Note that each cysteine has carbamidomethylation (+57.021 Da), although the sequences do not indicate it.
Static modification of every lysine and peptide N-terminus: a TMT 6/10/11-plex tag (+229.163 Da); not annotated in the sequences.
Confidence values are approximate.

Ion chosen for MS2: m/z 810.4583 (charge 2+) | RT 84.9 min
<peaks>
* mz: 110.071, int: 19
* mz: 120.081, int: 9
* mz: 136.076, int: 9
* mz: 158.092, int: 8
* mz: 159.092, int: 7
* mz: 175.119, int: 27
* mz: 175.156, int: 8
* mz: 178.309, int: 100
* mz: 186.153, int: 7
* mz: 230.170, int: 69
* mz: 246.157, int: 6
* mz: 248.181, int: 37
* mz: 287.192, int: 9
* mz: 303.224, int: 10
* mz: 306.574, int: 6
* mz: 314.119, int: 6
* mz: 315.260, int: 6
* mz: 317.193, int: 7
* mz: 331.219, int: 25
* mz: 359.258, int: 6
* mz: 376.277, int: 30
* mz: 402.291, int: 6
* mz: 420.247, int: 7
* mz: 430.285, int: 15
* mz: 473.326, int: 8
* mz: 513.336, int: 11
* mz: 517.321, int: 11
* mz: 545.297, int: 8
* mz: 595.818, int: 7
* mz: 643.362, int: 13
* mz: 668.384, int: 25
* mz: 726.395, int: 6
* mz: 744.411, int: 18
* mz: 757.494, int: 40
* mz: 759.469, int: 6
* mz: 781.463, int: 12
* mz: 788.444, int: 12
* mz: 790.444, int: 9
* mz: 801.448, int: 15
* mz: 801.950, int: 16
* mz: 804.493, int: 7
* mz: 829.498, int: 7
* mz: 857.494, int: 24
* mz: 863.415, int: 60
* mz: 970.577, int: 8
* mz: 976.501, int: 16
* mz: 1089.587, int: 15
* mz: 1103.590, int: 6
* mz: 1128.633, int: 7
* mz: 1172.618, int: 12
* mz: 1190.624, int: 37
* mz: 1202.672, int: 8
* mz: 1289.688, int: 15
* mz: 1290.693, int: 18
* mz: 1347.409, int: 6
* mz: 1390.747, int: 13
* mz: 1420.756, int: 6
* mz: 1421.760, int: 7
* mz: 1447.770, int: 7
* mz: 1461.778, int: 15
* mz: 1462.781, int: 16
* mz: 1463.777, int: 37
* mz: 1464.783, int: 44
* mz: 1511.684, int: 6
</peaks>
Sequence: TVSCADIIALTAR
Est. probability: 45%
Competing matches: TVSCADILTLAAR, 30%
The evidence is split between these peptides.
Interpreted peaks (best match): 175.119 [y1], 246.157 [y2], 757.494 [y7], 1103.590 [y10], 1190.624 [y11], 595.818 [y11^2+], 1289.688 [y12], 331.219 [b1], 430.285 [b2], 517.321 [b3], 863.415 [b6], 976.501 [b7], 1089.587 [b8], 158.092 [y1-17], 1172.618 [y11-18], 303.224 [a1], 402.291 [a2], 801.448 [p-18^2+], 801.950 [p-17^2+], 230.170 [tag ion], 1290.693 [y12 M+1]

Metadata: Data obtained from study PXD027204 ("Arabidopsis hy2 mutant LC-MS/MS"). Derived from Arabidopsis thaliana. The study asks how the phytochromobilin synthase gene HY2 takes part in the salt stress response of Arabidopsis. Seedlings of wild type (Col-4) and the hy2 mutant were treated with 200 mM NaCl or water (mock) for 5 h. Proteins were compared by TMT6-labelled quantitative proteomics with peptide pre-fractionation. Sample details: strain: Col-4; material: seedlings; genotype: wild type; medium: half-strength Murashige and Skoog, 1% sucrose, agar; fraction: 5. The proteins underwent trypsin digestion. Setup: Orbitrap Fusion Lumos, HCD.